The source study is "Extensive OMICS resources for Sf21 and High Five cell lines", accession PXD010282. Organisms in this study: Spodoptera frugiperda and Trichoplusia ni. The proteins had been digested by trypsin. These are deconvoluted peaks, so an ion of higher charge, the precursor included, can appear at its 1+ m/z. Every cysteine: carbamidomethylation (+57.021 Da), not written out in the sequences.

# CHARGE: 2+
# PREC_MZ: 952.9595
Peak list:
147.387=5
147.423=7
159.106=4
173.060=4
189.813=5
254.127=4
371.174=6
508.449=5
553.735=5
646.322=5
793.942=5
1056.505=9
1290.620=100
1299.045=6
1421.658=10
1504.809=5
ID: APAMLMPHESTVAHEQR (confidence 90%)
Chemical formula: C80H129N25O25S2; Precursor mass error: +0.6 ppm; Cleavages seen: 4 of 16; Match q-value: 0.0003; Precursor neutral mass: 1903.904 Da
Ions assigned: b(4) at 371.174 | y(9) at 1056.505 | y(11) at 1290.620 | y(12) at 1421.658